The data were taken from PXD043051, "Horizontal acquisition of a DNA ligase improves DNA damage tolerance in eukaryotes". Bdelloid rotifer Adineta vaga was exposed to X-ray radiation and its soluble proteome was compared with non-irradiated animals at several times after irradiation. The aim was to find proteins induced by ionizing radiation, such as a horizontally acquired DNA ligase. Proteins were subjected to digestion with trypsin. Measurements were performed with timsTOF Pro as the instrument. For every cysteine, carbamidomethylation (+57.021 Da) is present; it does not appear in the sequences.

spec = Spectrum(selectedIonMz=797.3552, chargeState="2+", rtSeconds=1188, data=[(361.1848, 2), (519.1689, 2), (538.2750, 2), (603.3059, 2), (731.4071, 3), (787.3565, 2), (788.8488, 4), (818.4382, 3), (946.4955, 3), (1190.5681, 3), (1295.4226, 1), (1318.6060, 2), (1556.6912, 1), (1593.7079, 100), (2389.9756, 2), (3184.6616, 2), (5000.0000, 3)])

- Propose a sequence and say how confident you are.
  (-17.03)-QYEDEQSKLEADR (secure, 99%)

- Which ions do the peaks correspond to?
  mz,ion
361.1848,y3
603.3059,y5
731.4071,y6
818.4382,y7
946.4955,y8
538.2750,y9^2
1190.5681,y10
519.1689,b4
788.8488,parent-NH3^2
1593.7079,parent

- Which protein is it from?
  Proteasome subunit alpha type-4 (XAT740_LOCUS8613, A0A814ACN1, Adineta ricciae), residues 533 to 545 (not unique: other genes encoding it, 12).